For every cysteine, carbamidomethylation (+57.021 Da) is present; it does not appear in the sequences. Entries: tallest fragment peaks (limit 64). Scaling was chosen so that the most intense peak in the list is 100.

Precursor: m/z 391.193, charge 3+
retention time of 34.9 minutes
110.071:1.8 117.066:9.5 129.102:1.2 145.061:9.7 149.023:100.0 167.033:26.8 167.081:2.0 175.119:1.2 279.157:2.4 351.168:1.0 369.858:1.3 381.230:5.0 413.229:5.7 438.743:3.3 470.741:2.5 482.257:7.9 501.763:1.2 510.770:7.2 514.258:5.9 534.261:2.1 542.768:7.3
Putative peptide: SGSDHIM(ox)RPR (0.99)
Modified residues: oxidation on M7 | Theoretical neutral mass: 1170.5564 Da | Matched intensity: 34% | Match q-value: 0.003 | Precursor neutral mass: 1170.557 Da | Peptide ends: one end was not made by the enzyme | Order not fixed by the main ion series: H5-P9
Peaks accounted for: 110.071 imm. H, 117.066 a2, 145.061 b2, 175.119 y1, 369.858 parent-64^3, 381.230 y6-64^2, 413.229 y6^2, 438.743 y7-64^2, 470.741 y7^2, 482.257 y8-64^2, 510.770 y9-64^2, 514.258 y8^2, 534.261 y9-17^2, 542.768 y9^2

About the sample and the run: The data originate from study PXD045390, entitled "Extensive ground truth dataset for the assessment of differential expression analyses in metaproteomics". Enzymatic digestion was performed using trypsin. The mass spectrometer used was Orbitrap Exploris 480, with HCD as the fragmentation method.